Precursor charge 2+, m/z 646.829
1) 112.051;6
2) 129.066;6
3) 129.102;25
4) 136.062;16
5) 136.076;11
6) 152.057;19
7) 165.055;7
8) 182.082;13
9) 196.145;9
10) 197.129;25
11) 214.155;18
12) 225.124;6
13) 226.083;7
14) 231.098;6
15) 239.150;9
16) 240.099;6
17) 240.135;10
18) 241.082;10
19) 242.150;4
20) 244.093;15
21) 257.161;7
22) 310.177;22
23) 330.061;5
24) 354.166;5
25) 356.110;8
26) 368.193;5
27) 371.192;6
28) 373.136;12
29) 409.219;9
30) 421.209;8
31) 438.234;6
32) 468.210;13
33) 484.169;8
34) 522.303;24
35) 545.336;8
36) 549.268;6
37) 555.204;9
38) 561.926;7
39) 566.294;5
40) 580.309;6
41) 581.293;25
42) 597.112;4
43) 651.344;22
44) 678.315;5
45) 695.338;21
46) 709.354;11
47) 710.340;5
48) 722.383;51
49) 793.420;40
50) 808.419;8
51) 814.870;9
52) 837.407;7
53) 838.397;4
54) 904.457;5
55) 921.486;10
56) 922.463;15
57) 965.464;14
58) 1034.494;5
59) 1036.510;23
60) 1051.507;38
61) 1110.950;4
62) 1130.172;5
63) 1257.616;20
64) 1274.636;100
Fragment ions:
mz,ion
136.08,imm(Y)
182.08,y(1)
214.16,a(2)
225.12,b(2)-NH3
242.15,b(2)
310.18,y(2)
354.17,b(3)-NH3
371.19,b(3)
421.21,y(3)-NH3
438.23,y(3)
468.21,b(4)-NH3
549.27,y(4)-NH3
566.29,y(4)
580.31,b(5)-H2O
581.29,b(5)-NH3
678.32,y(5)-NH3
695.34,y(5)
709.35,b(6)-H2O
710.34,b(6)-NH3
808.42,y(6)
837.41,b(7)-H2O
838.40,b(7)-NH3
904.46,y(7)-H2O
922.46,y(7)
965.46,b(8)-H2O
1051.51,y(8)
Best match: QLENLEQQKY 99%
PTMs: none
Matched intensity: 34%
Bond coverage: 8 of 9
Stretches of unproven order: Q1-L2
Further peaks fit a co-eluting peptide: EEDQAAELRAY (2+), giving y(3) 409.22, y(4) 522.30, y(5) 651.34, y(6) 722.38, y(7) 793.42, y(9) 1036.51

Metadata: The biological material was derived from Homo sapiens. Sample details: material: primary tumor tissue (rectum); clinical group: rectum adenocarcinoma; extract: HLA class I peptides (W6/32 immunoprecipitation). The peptides under study were measured in the absence of a protease digestion step. Mass spectrometer used: Orbitrap Ascend.